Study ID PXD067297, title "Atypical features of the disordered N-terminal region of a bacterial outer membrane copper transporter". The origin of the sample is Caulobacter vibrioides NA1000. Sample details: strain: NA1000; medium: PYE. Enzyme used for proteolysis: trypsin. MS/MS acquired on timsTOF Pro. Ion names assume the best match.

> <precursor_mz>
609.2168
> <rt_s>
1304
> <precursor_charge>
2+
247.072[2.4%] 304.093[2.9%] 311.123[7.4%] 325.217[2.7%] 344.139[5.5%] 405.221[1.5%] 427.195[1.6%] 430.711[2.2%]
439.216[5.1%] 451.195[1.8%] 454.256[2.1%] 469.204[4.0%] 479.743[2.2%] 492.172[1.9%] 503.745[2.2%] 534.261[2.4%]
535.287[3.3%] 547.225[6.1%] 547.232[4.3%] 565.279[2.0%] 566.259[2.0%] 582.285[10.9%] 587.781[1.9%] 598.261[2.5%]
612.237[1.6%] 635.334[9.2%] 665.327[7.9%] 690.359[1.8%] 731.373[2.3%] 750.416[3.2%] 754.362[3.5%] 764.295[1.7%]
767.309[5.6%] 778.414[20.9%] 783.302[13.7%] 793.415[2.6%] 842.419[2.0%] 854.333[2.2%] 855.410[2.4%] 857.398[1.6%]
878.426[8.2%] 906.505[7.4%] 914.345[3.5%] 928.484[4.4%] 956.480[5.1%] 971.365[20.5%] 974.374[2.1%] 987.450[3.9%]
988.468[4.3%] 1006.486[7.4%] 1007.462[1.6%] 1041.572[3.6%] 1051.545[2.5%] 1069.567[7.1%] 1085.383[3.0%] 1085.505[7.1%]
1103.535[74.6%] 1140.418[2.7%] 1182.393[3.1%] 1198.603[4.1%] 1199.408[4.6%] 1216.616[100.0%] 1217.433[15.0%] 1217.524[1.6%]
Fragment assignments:
y9	971.37
parent	1217.43
y7	783.30
y3	344.14
y8	914.35
y10-NH3	1085.38
b3	304.09
b2	247.07
y5	612.24
Candidates:
1) DMGMGNMHHGM | 0.75
2) another sequence or form | 0.25